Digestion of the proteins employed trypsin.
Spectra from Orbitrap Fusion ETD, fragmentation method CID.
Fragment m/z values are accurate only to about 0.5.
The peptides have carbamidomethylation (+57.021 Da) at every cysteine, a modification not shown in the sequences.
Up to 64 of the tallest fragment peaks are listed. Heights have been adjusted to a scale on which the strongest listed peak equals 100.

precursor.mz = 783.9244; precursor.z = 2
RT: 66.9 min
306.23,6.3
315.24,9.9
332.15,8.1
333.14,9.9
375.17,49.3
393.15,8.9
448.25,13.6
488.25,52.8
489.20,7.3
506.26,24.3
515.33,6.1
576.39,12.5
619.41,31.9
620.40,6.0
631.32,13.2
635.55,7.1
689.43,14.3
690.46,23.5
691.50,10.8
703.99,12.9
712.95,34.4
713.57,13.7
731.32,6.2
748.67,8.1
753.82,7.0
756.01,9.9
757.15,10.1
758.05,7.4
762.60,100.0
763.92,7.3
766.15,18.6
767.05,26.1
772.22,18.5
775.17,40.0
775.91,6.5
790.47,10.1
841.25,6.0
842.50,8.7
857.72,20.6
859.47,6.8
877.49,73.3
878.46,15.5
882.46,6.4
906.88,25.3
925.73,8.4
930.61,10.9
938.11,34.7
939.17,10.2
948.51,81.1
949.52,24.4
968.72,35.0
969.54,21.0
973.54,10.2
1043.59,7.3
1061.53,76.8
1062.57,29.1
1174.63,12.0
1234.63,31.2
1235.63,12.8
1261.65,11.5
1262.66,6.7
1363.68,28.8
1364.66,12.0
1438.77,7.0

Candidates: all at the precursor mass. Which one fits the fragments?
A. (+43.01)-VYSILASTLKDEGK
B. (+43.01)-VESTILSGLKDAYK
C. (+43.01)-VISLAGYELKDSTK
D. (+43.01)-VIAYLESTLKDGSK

Chosen: A ((+43.01)-VYSILASTLKDEGK). Matched b and y ion counts: 19 for A, 1 for B, 2 for C and 4 for D.

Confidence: highly likely, 90%
Matched peaks: b2 = 306.23 | y3-H2O = 315.24 | y3 = 333.14 | b3-H2O = 375.17 | b3 = 393.15 | y4 = 448.25 | b4-H2O = 488.25 | b4 = 506.26 | y5 = 576.39 | b5 = 619.41 | b5 iso1 = 620.40 | y12^2 = 631.32 | y6 = 689.43 | b6 = 690.46 | b6 iso1 = 691.50 | y13-H2O^2 = 703.99 | y13^2 = 712.95 | parent-H2O^2 = 775.17 | y7 = 790.47 | y8-H2O = 859.47 | y8 = 877.49 | y9 = 948.51 | y9 iso1 = 949.52 | b9-H2O = 973.54 | y10-H2O = 1043.59 | y10 = 1061.53 | y10 iso1 = 1062.57 | y11 = 1174.63 | b11 = 1234.63 | b11 iso1 = 1235.63 | y12 = 1261.65 | y12 iso1 = 1262.66 | b12 = 1363.68 | b12 iso1 = 1364.66